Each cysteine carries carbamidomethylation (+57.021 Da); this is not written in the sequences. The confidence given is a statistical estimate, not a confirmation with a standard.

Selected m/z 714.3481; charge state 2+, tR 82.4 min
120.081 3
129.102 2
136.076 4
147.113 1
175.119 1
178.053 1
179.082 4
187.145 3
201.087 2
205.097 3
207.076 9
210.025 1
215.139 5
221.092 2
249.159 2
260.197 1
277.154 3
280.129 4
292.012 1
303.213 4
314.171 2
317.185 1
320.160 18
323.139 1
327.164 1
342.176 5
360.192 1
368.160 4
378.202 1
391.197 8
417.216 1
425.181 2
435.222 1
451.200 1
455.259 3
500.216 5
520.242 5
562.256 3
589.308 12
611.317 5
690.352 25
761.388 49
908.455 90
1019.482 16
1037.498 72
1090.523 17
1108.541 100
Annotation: y1 +K (147.113) | y2 +R (303.213) | y5 +GND (589.308) | y6 +T (690.352) | y7 +A (761.388) | y8 +F (908.455) | y9 +E (1037.498) | y10 +A (1108.541) | y11++ +L (611.317) | b1 +(carb)-Y (207.076) | b2 +L (320.160) | b3 +A (391.197) | b4 +E (520.242) | y1-H2O (129.102) | y9-H2O (1019.482) | y10-H2O (1090.523) | a1 (179.082) | int. AE (201.087) | int. LAE (314.171) | imm. F (120.081) | imm. Y (136.076)
Sequences that fit:
1. (carb)-YLAEFATGNDRK (0.85)
2. another sequence or form (0.15)
Modified residues: carbamylation on the N-terminus
Theoretical neutral mass: 1426.6841 Da
Backbone bonds with an ion: 9 of 11
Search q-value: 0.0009
Source protein: 14-3-3 protein epsilon (YWHAE, P62258)
Residues: 131-142
Order not fixed by the main ion series: G8-D10

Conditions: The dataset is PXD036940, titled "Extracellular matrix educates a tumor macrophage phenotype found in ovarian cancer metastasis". The sample derives from Homo sapiens. Decellularized tissue sections; ECM enriched, solubilized in 8 M urea, reduced, alkylated, Lys-C and trypsin digested; label-free nanoUPLC-MS/MS (Orbitrap), Mascot search. The sample: clinical group: ovarian cancer metastasis; extract: ECM enrichment, urea solubilization, trypsin digest. enzyme=trypsin. Spectra from Q Exactive.